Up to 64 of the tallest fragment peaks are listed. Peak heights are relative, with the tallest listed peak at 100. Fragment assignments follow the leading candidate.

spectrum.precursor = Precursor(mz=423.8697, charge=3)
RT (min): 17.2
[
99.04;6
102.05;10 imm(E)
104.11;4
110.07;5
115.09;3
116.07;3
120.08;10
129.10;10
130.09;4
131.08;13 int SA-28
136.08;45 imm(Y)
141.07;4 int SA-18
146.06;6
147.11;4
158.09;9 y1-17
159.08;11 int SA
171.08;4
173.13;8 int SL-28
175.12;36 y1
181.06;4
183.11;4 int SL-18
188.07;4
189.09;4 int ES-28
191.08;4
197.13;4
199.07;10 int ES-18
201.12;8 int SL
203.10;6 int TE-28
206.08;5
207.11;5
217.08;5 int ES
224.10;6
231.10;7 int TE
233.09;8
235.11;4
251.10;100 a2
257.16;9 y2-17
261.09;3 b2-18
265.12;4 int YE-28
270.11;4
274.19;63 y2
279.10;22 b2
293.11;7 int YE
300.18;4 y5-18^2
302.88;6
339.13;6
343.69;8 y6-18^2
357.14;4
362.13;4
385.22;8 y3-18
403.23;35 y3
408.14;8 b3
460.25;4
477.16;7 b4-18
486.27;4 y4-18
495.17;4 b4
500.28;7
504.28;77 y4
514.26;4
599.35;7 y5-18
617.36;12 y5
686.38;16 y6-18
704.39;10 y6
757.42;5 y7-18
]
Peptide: DYESASLTEVR (confident)
Modified residues: none; Elemental formula: C53H84N14O22; Theoretical neutral mass: 1268.5885 Da; Precursor mass error: -0.9 ppm; Matched intensity: 81%; Bond coverage: 9 of 10; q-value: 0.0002; Source protein: Alpha-actinin-2 (Actn2, Q9JI91); Organism: Mus musculus; Neutral mass: 1268.587 Da

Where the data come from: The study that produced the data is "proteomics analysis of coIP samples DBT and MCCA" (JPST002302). Organism of origin: Mus musculus. The proteins were cleaved with trypsin. The measurements used Q Exactive as the mass spectrometer and HCD for fragmentation.